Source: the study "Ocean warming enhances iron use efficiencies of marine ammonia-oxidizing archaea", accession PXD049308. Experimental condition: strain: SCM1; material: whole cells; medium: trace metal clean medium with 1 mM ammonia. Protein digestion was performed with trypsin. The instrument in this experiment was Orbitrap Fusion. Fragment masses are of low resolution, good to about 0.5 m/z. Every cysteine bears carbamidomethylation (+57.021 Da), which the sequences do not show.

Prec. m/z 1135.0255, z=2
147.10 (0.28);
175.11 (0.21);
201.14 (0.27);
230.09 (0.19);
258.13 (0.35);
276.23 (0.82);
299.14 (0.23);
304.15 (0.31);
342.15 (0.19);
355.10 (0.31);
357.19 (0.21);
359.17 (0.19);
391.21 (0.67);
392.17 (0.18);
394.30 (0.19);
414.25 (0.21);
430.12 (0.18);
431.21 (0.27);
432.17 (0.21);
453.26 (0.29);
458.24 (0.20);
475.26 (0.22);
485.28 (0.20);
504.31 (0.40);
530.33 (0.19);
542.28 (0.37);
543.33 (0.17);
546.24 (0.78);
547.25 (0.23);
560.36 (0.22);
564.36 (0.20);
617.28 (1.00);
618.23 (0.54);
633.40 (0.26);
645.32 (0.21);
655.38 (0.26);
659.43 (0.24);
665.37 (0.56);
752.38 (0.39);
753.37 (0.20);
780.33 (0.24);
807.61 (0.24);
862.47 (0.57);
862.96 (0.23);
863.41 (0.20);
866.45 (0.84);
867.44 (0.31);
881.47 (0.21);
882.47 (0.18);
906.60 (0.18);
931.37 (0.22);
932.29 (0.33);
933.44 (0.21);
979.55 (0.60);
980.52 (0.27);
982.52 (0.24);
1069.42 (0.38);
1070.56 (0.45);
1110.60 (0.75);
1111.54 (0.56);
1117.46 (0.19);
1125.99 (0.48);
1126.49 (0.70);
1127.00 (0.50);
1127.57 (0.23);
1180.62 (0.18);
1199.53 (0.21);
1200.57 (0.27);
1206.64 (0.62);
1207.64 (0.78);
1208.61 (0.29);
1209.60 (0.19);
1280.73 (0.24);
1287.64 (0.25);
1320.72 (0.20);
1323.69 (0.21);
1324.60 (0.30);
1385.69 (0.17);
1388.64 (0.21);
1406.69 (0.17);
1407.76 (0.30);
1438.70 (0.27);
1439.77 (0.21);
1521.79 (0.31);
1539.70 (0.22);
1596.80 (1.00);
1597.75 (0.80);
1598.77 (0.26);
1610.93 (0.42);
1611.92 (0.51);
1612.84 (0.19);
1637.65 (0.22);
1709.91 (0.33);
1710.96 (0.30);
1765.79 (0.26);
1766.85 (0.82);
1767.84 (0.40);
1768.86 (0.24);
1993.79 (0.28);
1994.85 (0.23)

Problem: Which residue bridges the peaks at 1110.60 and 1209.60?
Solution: They sit 99.00 apart, and that matches valine (V) (residue mass 99.07).

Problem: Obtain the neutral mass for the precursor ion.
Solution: Multiplying (m/z − 1.00728) by 2 gives a neutral mass of 2268.036 Da.

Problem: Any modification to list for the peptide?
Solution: No reportable modification.

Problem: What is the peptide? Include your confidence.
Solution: AGCTLGLGTDNVMINSPDMFR
Confidence: 99%

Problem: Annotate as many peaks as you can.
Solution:
175.11  y1
304.15  y2-H2O
453.26  y3
475.26  a5
485.28  b5-H2O
542.28  b6-H2O
543.33  b6-H2O 13C
560.36  b6
645.32  a7
655.38  b7-H2O
665.37  y5
752.38  y6
753.37  y6 13C
866.45  y7
867.44  y7 13C
979.55  y8
980.52  y8 13C
1110.60  y9
1111.54  y9 13C
1126.49  prec-H2O(2+)
1209.60  y10
1323.69  y11
1385.69  b14-H2O
1438.70  y12
1439.77  y12 13C
1539.70  y13
1596.80  y14
1597.75  y14 13C
1709.91  y15
1710.96  y15 13C
1766.85  y16
1767.84  y16 13C

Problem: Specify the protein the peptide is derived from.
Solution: Amidohydrolase (Nmar_1613, A9A631), residues 284 to 304.

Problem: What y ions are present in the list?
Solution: y1, y3, y5, y6, y7, y8, y9, y10, y11, y12, y13, y14, y15 and y16.

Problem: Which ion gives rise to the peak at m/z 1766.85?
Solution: m/z 1766.85 is due to y16, that is, the last 16 residues (GLGTDNVMINSPDMFR), charge 1+.